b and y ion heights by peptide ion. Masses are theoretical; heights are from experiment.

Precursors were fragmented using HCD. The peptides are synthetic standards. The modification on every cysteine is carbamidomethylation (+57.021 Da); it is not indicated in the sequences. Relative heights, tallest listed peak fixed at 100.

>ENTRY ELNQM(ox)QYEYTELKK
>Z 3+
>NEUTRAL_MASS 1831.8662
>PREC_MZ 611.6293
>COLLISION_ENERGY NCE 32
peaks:
• 147.11 / 51 y1
• 194.65 / 1 y3(2+)
• 243.13 / 33 b2
• 259.17 / 2 y4(2+)
• 275.21 / 66 y2
• 309.69 / 22 y5(2+)
• 357.18 / 7 b3
• 388.29 / 60 y3
• 391.23 / 38 y6(2+)
• 455.75 / 9 y7(2+)
• 485.24 / 9 b4
• 517.33 / 45 y4
• 537.28 / 20 y8(2+)
• 601.31 / 7 y9(2+)
• 618.38 / 89 y5
• 632.27 / 11 b5
• 674.83 / 35 y10(2+)
• 738.86 / 15 y11(2+)
• 760.33 / 11 b6
• 781.45 / 100 y6
• 795.88 / 25 y12(2+)
• 852.42 / 2 y13(2+)
• 910.49 / 62 y7
• 923.39 / 3 b7
• 1052.44 / 2 b8
• 1073.55 / 40 y8
• 1201.61 / 17 y9
• 1316.55 / 1 b10
• 1348.65 / 6 y10

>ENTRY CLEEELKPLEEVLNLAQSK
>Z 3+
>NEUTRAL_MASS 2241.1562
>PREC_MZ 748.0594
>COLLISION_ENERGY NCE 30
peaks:
• 147.11 / 23 y1
• 234.14 / 30 y2
• 274.12 / 99 b2
• 362.20 / 20 y3
• 403.16 / 19 b3
• 433.24 / 48 y4
• 500.24 / 9 b8(2+)
• 532.21 / 11 b4
• 546.32 / 26 y5
• 660.37 / 85 y6
• 661.25 / 20 b5
• 670.87 / 25 y12(2+)
• 685.83 / 24 b11(2+)
• 734.92 / 32 y13(2+)
• 773.45 / 86 y7
• 791.46 / 11 y14(2+)
• 855.99 / 20 y15(2+)
• 872.52 / 28 y8
• 902.43 / 9 b7
• 920.51 / 40 y16(2+)
• 985.03 / 100 y17(2+)
• 1001.56 / 28 y9
• 1130.61 / 22 y10
• 1340.74 / 74 y12
• 1370.65 / 17 b11

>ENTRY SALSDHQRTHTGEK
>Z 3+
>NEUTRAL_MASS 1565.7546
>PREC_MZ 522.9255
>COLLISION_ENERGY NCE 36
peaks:
• 147.11 / 66 y1
• 159.08 / 50 b2
• 276.16 / 7 y2
• 333.18 / 22 y3
• 434.22 / 31 y4
• 547.28 / 100 y9(2+)
• 604.79 / 25 y10(2+)
• 648.31 / 67 y11(2+)
• 704.85 / 67 y12(2+)
• 828.43 / 9 y7
• 956.49 / 12 y8

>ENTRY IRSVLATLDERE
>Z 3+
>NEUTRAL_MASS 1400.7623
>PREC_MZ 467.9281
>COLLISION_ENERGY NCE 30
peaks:
• 148.06 / 22 y1
• 270.19 / 4 b2
• 285.19 / 3 b5(2+)
• 304.16 / 11 y2
• 331.16 / 5 y5(2+)
• 371.23 / 5 b7(2+)
• 417.20 / 9 y7(2+)
• 433.20 / 51 y3
• 456.29 / 28 b4
• 548.23 / 100 y4
• 569.38 / 36 b5
• 627.86 / 3 b11(2+)
• 640.41 / 42 b6
• 661.32 / 39 y5
• 741.46 / 22 b7
• 762.36 / 24 y6
• 833.40 / 11 y7

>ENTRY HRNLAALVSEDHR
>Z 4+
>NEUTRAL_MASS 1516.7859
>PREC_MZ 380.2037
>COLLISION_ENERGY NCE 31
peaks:
• 147.59 / 3 b2(2+)
• 156.59 / 10 y2(2+)
• 175.12 / 33 y1
• 186.09 / 1 y4(3+)
• 204.61 / 12 b3(2+)
• 214.11 / 7 y3(2+)
• 261.15 / 20 b4(2+)
• 278.63 / 1 y4(2+)
• 296.67 / 45 b5(2+)
• 312.18 / 100 y2
• 321.52 / 1 b9(3+)
• 322.14 / 8 y5(2+)
• 332.19 / 74 b6(2+)
• 371.68 / 1 y6(2+)
• 388.73 / 25 b7(2+)
• 408.21 / 7 b3
• 427.20 / 14 y3
• 438.26 / 2 b8(2+)
• 463.74 / 1 y8(2+)
• 481.78 / 1 b9(2+)
• 499.26 / 1 y9(2+)
• 521.29 / 8 b4
• 556.25 / 10 y4
• 592.33 / 13 b5
• 643.28 / 31 y5
• 663.37 / 58 b6
• 742.35 / 7 y6
• 776.45 / 14 b7
• 855.43 / 1 y7

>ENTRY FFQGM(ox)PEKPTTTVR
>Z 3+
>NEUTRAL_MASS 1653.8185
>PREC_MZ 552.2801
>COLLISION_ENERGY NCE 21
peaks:
• 175.12 / 1 y1
• 295.14 / 23 b2
• 337.70 / 4 y6(2+)
• 401.74 / 1 y7(2+)
• 423.20 / 6 b3
• 476.28 / 1 y4
• 480.22 / 1 b4
• 491.23 / 1 b8(2+)
• 514.79 / 12 y9(2+)
• 577.33 / 1 y5
• 588.31 / 2 y10(2+)
• 616.82 / 45 y11(2+)
• 627.26 / 4 b5
• 674.38 / 8 y6
• 680.85 / 100 y12(2+)
• 754.38 / 19 y13(2+)
• 802.48 / 1 y7
• 853.35 / 1 b7
• 981.45 / 1 b8
• 1028.57 / 1 y9

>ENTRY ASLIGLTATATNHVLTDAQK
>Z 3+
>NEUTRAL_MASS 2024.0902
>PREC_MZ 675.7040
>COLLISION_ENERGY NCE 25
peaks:
• 147.11 / 4 y1
• 159.08 / 3 b2
• 272.16 / 15 b3
• 275.17 / 2 y2
• 346.21 / 3 y3
• 385.24 / 10 b4
• 442.27 / 3 b5
• 562.28 / 4 y5
• 563.80 / 2 y10(2+)
• 599.31 / 4 y11(2+)
• 649.84 / 9 y12(2+)
• 675.87 / 69 b14(2+)
• 685.36 / 15 y13(2+)
• 735.88 / 35 y14(2+)
• 792.42 / 14 y15(2+)
• 820.93 / 100 y16(2+)
• 877.48 / 30 y17(2+)
• 934.02 / 4 y18(2+)
• 1126.59 / 2 y10

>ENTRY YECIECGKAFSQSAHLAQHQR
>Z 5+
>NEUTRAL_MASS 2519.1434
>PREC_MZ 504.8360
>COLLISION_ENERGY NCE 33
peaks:
• 175.12 / 80 y1
• 293.11 / 37 b2
• 303.18 / 20 y2
• 440.24 / 24 y3
• 445.24 / 40 y7(2+)
• 453.14 / 17 b3
• 524.28 / 43 y9(2+)
• 568.30 / 51 y4
• 588.31 / 40 y10(2+)
• 609.30 / 96 y16(3+)
• 631.82 / 64 y11(2+)
• 639.33 / 91 y5
• 652.31 / 100 y17(3+)
• 690.01 / 35 y18(3+)
• 705.36 / 40 y12(2+)
• 740.87 / 69 y13(2+)
• 752.42 / 50 y6
• 833.43 / 42 y15(2+)
• 1047.54 / 17 y9

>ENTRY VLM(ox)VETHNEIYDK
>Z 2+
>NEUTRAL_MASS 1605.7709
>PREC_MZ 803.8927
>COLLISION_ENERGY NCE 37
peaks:
• 147.11 / 60 y1
• 213.16 / 87 b2
• 262.14 / 100 y2
• 360.20 / 72 b3
• 425.20 / 79 y3
• 459.26 / 6 b4
• 459.72 / 5 y7(2+)
• 510.24 / 6 y8(2+)
• 538.29 / 29 y4
• 574.76 / 4 y9(2+)
• 624.30 / 13 y10(2+)
• 667.33 / 15 y5
• 697.82 / 4 y11(2+)
• 754.36 / 4 y12(2+)
• 781.37 / 38 y6
• 826.41 / 5 b7
• 918.43 / 42 y7
• 940.46 / 9 b8
• 1019.48 / 42 y8
• 1069.50 / 29 b9
• 1148.52 / 43 y9
• 1182.58 / 4 b10
• 1247.59 / 33 y10
• 1394.63 / 5 y11

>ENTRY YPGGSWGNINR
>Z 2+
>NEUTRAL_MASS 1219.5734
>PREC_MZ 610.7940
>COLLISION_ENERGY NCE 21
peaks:
• 175.12 / 8 y1
• 261.12 / 11 b2
• 289.16 / 4 y2
• 318.14 / 4 b3
• 375.17 / 5 b4
• 462.20 / 4 b5
• 480.74 / 4 y9(2+)
• 516.29 / 2 y4
• 529.26 / 100 y10(2+)
• 573.31 / 12 y5
• 648.28 / 5 b6
• 759.39 / 10 y6
• 846.42 / 6 y7
• 903.44 / 6 y8
• 932.43 / 2 b9
• 960.46 / 29 y9
• 1057.52 / 3 y10

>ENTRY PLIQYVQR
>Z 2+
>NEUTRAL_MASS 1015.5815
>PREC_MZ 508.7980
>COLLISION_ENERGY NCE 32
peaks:
• 175.12 / 28 y1
• 211.14 / 100 b2
• 303.18 / 8 y2
• 324.23 / 15 b3
• 347.19 / 4 y5(2+)
• 402.25 / 12 y3
• 403.73 / 2 y6(2+)
• 452.29 / 6 b4
• 565.31 / 38 y4
• 615.35 / 4 b5
• 693.37 / 71 y5
• 806.45 / 91 y6
• 919.54 / 31 y7

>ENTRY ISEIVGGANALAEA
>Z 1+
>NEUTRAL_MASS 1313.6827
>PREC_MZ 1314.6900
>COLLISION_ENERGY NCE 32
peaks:
• 201.12 / 10 b2
• 330.17 / 100 b3
• 443.25 / 44 b4
• 542.32 / 20 b5
• 727.40 / 17 b8
• 841.44 / 13 b9
• 912.48 / 53 b10

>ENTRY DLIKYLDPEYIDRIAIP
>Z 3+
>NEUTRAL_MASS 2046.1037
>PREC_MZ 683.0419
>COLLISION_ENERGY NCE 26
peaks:
• 116.07 / 100 y1
• 229.12 / 10 b2
• 229.15 / 11 y2
• 342.20 / 7 b3
• 431.24 / 1 b7(2+)
• 470.30 / 2 b4
• 479.77 / 3 b8(2+)
• 544.29 / 1 b9(2+)
• 593.83 / 1 y10(2+)
• 625.82 / 1 b10(2+)
• 633.36 / 6 b5
• 684.40 / 5 y6
• 746.44 / 7 b6
• 797.49 / 6 y7
• 817.92 / 9 b13(2+)
• 853.46 / 8 y14(2+)
• 861.47 / 22 b7
• 874.47 / 9 b14(2+)
• 909.99 / 51 b15(2+)
• 910.00 / 51 y15(2+)
• 958.52 / 8 b8
• 960.55 / 6 y8
• 966.53 / 52 b16(2+)
• 966.55 / 52 y16(2+)
• 1087.57 / 6 b9
• 1089.59 / 2 y9
• 1250.63 / 1 b10

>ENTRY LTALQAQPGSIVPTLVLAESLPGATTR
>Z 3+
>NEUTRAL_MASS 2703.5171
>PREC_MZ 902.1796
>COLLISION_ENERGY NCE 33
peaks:
• 175.12 / 6 y1
• 215.14 / 2 b2
• 276.17 / 2 y2
• 286.18 / 3 b3
• 301.67 / 1 y6(2+)
• 377.21 / 4 y3
• 399.26 / 3 b4
• 448.25 / 1 y4
• 505.27 / 5 y5
• 527.32 / 7 b5
• 558.31 / 2 y11(2+)
• 598.36 / 11 b6
• 602.33 / 100 y6
• 715.41 / 21 y7
• 726.41 / 28 b7
• 802.44 / 30 y8
• 880.49 / 1 b9
• 931.48 / 35 y9
• 967.52 / 4 b10
• 990.06 / 1 y20(2+)
• 1002.52 / 42 y10
• 1080.60 / 8 b11
• 1115.61 / 24 y11
• 1179.67 / 25 b12
• 1214.67 / 9 y12
• 1327.76 / 2 y13
• 1377.77 / 2 b14
• 1428.81 / 1 y14
• 1490.86 / 2 b15
• 1525.86 / 13 y15